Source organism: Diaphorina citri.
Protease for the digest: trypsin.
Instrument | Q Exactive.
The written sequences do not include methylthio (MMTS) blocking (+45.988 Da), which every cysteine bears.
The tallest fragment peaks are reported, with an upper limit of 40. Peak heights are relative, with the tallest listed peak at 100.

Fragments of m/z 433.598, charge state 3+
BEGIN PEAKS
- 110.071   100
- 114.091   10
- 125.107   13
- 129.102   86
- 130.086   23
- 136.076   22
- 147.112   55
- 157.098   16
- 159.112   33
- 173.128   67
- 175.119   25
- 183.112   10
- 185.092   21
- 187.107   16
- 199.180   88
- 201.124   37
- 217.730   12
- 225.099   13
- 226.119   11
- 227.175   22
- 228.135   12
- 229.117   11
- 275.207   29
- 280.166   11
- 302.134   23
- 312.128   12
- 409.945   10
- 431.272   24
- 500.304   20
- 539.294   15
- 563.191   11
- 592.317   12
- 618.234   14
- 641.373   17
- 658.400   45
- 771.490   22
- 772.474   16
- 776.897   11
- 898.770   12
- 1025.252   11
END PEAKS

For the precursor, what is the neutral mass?
Mass (neutral) 1297.772 Da, computed as (m/z − 1.00728) × 3.

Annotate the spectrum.
  173.128 a2
  175.119 y1
  183.112 b2-H2O
  201.124 b2
  302.134 int SVD
  431.272 y4
  500.304 y9²⁺
  641.373 y6-NH3
  658.400 y6
  771.490 y7

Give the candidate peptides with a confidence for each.
  LSVDLLNLAGKR (prob. 0.99)

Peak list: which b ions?
b2.

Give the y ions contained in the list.
y1, y4, y6, y7 and y9.

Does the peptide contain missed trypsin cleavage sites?
1 skipped, after K11.